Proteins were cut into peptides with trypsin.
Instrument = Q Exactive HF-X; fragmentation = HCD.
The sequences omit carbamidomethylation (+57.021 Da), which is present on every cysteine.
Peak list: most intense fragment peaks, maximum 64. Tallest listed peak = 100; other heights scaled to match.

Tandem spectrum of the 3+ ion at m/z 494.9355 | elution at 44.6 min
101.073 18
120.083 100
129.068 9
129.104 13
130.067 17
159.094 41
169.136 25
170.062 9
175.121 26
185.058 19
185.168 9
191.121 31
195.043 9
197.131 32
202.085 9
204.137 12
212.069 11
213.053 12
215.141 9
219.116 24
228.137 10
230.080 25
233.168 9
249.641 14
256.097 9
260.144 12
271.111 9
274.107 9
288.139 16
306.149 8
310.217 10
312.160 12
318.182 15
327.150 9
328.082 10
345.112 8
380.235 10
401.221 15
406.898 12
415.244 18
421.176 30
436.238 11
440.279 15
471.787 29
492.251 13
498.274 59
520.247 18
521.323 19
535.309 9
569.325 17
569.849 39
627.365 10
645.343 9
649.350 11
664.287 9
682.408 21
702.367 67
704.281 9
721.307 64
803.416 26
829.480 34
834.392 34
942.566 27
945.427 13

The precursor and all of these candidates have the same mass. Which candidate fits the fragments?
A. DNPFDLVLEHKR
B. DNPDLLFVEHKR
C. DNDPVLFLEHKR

Option: C; peptide: DNDPVLFLEHKR.

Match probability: 0.99
Labelled peaks: immonium F 120.083; y9^2 569.849; y6 829.480; y7^2 471.787; y7 942.566; y1 175.121; b2 230.080; y5 682.408; y8^2 521.323; y6^2 415.244; y4 569.325; y3 440.279; b2-NH3 213.053; int(DPV) 312.160; b2-H2O 212.069; y10^2 627.365; y9^3 380.235; b3-NH3 328.082; int(PVL) 310.217; a2 202.085; b3 345.112
Probably mixed in: WTGFPPER/2 at m/z 495.25, with b2 288.139; y3 401.221; y4 498.274; y5 645.343; y6 702.367; y7 803.416